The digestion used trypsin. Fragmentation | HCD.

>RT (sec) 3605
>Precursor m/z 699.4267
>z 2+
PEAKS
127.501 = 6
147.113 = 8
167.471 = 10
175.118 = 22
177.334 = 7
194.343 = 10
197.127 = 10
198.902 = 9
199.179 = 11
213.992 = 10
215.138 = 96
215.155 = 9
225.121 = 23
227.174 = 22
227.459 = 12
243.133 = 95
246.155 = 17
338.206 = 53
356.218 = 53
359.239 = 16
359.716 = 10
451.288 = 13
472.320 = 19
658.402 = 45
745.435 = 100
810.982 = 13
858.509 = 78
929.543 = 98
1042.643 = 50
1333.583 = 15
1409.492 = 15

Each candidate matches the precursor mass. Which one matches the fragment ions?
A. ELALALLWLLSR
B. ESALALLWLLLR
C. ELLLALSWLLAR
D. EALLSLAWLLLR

The peptide is ELLLALSWLLAR (C).

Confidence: confident, 99%
Explained peaks: 175.118 y1+ | 246.155 y2+ | 359.239 y3+ | 472.320 y4+ | 658.402 y5+ | 745.435 y6+ | 858.509 y7+ | 929.543 y8+ | 1042.643 y9+ | 243.133 b2+ | 356.218 b3+ | 225.121 b2-H2O+ | 338.206 b3-H2O+ | 451.288 b4-H2O+ | 215.138 a2+ | 199.179 internal-LL-CO | 227.174 internal-LL